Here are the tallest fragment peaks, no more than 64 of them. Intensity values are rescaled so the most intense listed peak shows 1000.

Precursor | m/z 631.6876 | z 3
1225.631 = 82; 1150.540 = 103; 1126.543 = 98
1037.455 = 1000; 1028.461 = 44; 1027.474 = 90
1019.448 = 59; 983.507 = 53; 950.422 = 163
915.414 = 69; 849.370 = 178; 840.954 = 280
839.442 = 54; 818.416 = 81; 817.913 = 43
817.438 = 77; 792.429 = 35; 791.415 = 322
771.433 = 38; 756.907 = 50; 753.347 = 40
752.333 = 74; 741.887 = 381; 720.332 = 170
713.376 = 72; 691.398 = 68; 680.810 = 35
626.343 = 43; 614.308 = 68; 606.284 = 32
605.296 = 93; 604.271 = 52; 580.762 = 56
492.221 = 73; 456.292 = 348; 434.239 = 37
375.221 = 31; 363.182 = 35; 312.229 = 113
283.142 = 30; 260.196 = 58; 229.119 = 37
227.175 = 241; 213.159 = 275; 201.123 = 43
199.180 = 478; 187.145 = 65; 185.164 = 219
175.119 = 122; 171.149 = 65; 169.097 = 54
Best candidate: VLVVGATNRPDSLDPALR
Probability correct: 0.90
Modifications: none | Mass error: -3.7 ppm | Bonds covered: 8 of 17 | Organism: Cricetulus griseus | Stretches of unproven order: V1-L2, A6-R9, P10-D11, S12-D14, P15-L17
Interpreted peaks: 741.887 (y(14)++); 456.292 (y(4)); 791.415 (y(15)++); 840.954 (y(16)++); 213.159 (b(2)); 185.164 (a(2)); 175.119 (y(1)); 312.229 (b(3)); 713.376 (y(13)++); 983.507 (y(9)); 771.433 (y(7))
Probable co-eluting peptide: LLSTEDIEGMR/2 at m/z 632.31, with 227.175 (b(2)); 363.182 (y(3)); 492.221 (y(4)); 720.332 (y(6)); 950.422 (y(8)); 1037.455 (y(9)); 1150.540 (y(10))

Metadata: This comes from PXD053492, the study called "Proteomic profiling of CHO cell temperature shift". The sample was obtained from Cricetulus griseus. Sample conditions: strain: CHO-K1 (monoclonal antibody producing); material: cells; medium: SFM-II; treatment: temperature shift to 31 °C. The proteins had been digested by trypsin. Instrument: Orbitrap Eclipse (fragmentation by HCD).